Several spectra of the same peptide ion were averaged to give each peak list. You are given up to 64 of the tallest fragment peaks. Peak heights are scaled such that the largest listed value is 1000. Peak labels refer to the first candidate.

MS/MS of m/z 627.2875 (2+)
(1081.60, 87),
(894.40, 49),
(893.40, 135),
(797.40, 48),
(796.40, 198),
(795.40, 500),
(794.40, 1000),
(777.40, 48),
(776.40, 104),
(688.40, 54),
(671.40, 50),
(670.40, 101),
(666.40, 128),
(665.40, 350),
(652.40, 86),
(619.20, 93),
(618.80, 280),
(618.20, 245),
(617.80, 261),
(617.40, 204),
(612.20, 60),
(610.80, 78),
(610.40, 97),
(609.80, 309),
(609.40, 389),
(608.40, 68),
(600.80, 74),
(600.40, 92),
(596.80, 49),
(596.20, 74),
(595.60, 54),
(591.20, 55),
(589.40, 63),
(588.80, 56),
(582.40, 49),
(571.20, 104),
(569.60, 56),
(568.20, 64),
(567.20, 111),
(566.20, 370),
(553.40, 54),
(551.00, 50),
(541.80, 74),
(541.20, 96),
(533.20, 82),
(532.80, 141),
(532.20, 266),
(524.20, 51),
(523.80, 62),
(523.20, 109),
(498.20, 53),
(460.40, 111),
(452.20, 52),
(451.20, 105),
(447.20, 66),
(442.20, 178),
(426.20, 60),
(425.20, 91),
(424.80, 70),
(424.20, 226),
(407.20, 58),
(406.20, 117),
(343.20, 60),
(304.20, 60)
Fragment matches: y2 +ER = 304.20, y3 +M(+15.99) = 451.20, y4 +D = 566.20, y5 +V = 665.40, y6 +E = 794.40, y7 +V = 893.40, y7^2 = 447.20, y9 +ST = 1081.60, y9^2 = 541.20, b5 = 460.40, b6 +E = 589.40, b7 +V = 688.40, y6-18 = 776.40, b4-18 = 343.20, b5-18 = 442.20, b7-18 = 670.40, precursor-18^2 = 618.20, y4 iso1 = 567.20, y5 iso1 = 666.40, b7-18 iso1 = 671.40, y6 iso1 = 795.40, y7 iso1 = 894.40
Potential peptides: {"ATSTVEVDM(+15.99)ER": 0.99}
Modifications: oxidation on M9; Formula: C49H84N14O22S; Explained intensity: 47%

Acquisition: Taxon: Danio rerio. The experiment used CID for fragmentation. Fragment tolerance: 0.5 m/z.